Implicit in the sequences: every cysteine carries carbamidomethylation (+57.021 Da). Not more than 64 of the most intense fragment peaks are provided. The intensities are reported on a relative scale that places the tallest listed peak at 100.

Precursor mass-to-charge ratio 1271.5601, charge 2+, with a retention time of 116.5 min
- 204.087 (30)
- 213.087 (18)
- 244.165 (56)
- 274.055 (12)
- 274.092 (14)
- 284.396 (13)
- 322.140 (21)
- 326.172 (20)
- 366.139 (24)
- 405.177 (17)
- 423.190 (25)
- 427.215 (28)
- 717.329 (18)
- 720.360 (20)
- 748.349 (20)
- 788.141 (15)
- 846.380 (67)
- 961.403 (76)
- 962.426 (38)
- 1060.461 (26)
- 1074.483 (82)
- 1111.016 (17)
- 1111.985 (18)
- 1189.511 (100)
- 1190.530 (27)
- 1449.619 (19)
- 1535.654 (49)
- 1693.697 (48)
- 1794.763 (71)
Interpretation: TGYTPDITGTSCVDLN(+0.98)ECNQAPK, very strong
PTMs: deamidation on N16 | Theoretical neutral mass: 2541.0999 Da | Precursor error: +2.2 ppm | Explained intensity: 77% | Protein match: Fibrillin-1 (FBN1, P35555) | Residues whose order the peaks leave open: T1-Y3, P5-I7, G9-T10, S11-V13, C18-A21, P22-K23
Assignments: 1189.511 (y10) | 1074.483 (y9) | 961.403 (y8) | 1794.763 (y16) | 846.380 (y7) | 244.165 (y2) | 1535.654 (y13) | 1693.697 (y15) | 427.215 (internal-TPDI) | 1060.461 (y19++) | 423.190 (b4) | 322.140 (b3) | 326.172 (internal-PDI) | 748.349 (b7) | 720.360 (a7) | 717.329 (y6) | 213.087 (internal-PD) | 405.177 (b4-H2O)

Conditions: The sample was prepared from Homo sapiens. Label-free proteomics compared omental adipose tissue from individuals with gestational diabetes mellitus and individuals with normal glucose tolerance to find proteins linked to insulin resistance. Six patients per group were analysed, and follow-up knockdown work used 3T3-L1 adipocytes. Sample details: material: omental adipose tissue; method: label-free, Q Exactive. enzyme=trypsin. Fragmentation was done with HCD.